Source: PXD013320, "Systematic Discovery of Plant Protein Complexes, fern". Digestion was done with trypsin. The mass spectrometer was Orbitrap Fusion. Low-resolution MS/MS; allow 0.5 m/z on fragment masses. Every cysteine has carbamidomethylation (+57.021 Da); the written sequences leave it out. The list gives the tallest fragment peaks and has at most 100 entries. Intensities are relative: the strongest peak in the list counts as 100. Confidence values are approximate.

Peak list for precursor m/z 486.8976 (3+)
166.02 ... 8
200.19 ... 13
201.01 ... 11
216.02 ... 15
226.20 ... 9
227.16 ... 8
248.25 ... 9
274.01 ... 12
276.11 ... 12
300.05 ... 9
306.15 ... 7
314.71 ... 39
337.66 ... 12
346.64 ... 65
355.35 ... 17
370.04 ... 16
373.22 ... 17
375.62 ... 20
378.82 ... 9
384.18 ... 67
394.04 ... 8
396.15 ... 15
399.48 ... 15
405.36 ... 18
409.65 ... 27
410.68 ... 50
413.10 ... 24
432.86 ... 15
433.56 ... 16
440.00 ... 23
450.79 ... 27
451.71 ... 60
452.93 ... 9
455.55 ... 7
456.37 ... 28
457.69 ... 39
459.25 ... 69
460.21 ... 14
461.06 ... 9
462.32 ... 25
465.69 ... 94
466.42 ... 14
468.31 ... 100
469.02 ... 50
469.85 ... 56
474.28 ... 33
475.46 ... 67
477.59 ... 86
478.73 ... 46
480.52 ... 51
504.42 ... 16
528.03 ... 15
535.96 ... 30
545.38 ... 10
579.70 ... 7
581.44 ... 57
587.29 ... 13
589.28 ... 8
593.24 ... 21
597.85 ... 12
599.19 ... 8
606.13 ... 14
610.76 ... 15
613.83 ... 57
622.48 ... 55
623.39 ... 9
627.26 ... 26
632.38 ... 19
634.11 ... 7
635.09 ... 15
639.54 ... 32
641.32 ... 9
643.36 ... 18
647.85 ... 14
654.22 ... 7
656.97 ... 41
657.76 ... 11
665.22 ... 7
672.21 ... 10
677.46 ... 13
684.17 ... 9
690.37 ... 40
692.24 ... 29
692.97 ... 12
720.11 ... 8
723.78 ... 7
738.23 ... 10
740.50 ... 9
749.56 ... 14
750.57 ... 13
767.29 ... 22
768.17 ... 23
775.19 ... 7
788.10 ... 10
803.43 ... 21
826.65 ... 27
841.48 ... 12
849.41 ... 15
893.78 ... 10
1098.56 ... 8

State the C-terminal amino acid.
Residue: lysine (K).

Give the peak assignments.
248.25 is y2 +TK; 639.54 is y5 +DYI; 767.29 is y6 +Q; 384.18 is y6^2; 457.69 is y7^2 +M(+15.99); 622.48 is y10^2 +EEA; 474.28 is b4; 545.38 is b5 +A; 692.24 is b6 +M(+15.99); 346.64 is b6^2; 410.68 is b7^2 +Q; 468.31 is b8^2 +D; 1098.56 is b9 +Y; 656.97 is b11^2 +IT

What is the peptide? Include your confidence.
SKEEAM(+15.99)QDYITK [99%]

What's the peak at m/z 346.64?
m/z 346.64 corresponds to b6^2, i.e. the first 6 residues (SKEEAM), charge 2+.